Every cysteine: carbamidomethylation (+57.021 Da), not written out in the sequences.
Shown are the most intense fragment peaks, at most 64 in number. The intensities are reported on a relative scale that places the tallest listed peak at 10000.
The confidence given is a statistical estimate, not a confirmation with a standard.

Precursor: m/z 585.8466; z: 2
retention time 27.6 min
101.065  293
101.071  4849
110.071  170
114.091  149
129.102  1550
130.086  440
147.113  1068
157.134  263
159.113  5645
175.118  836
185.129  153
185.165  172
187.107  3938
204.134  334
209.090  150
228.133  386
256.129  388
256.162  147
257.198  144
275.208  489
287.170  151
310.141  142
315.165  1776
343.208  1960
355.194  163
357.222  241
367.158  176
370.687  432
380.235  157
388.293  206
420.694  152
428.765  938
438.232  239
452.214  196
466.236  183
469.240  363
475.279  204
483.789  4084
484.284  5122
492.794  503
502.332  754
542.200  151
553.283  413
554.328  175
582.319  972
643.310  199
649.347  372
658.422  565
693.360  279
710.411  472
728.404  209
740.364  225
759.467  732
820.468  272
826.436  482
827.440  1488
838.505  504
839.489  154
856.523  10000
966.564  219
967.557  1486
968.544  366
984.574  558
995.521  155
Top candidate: SVQPTGVNIKK
Certainty: very high
PTMs: none; Chemical formula: C51H91N15O16; Mass error: +1.6 ppm; Matched intensity: 80%; Bonds covered: 8 of 10; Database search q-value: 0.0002; Order not shown by the fragments: S1-V2, G6-V7
Annotation:
101.065  293 [unknown]
101.071  4849 [imm Q]
110.071  170 [unknown]
114.091  149 [unknown]
129.102  1550 [y1-H2O+]
130.086  440 [y1-NH3+]
147.113  1068 [y1+]
157.134  263 [unknown]
159.113  5645 [a2+]
175.118  836 [unknown]
185.129  153 [unknown]
185.165  172 [unknown]
187.107  3938 [b2+]
204.134  334 [unknown]
209.090  150 [unknown]
228.133  386 [int VQ]
256.129  388 [int PTG]
256.162  147 [unknown]
257.198  144 [y2-H2O+]
275.208  489 [y2+]
287.170  151 [a3+]
310.141  142 [unknown]
315.165  1776 [b3+]
343.208  1960 [unknown]
355.194  163 [int PTGV]
357.222  241 [unknown]
367.158  176 [unknown]
370.687  432 [unknown]
380.235  157 [y7++]
388.293  206 [y3+]
420.694  152 [unknown]
428.765  938 [y8++]
438.232  239 [unknown]
452.214  196 [unknown]
466.236  183 [unknown]
469.240  363 [int PTGVN]
475.279  204 [unknown]
483.789  4084 [y9-H2O++]
484.284  5122 [y9-NH3++]
492.794  503 [y9++]
502.332  754 [y4+]
542.200  151 [unknown]
553.283  413 [unknown]
554.328  175 [unknown]
582.319  972 [int PTGVNI]
643.310  199 [unknown]
649.347  372 [unknown]
658.422  565 [y6+]
693.360  279 [unknown]
710.411  472 [unknown]
728.404  209 [unknown]
740.364  225 [unknown]
759.467  732 [y7+]
820.468  272 [unknown]
826.436  482 [unknown]
827.440  1488 [unknown]
838.505  504 [y8-H2O+]
839.489  154 [y8-NH3+]
856.523  10000 [y8+]
966.564  219 [y9-H2O+]
967.557  1486 [y9-NH3+]
968.544  366 [unknown]
984.574  558 [y9+]
995.521  155 [unknown]

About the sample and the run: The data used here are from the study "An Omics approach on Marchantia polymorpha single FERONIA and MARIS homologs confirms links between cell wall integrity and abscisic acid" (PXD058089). Sampled organism(s): Marchantia polymorpha. Experimental condition: run type: fraction series; material: thallus with rhizoids; pooled conditions: Tak-1, Tak-2, Mpfer-1, Mpmri-1; extract: strong cation exchange fractionation; fraction: SCX fraction 8. Proteins were digested with trypsin. MS/MS on Q Exactive Plus, fragmentation by HCD.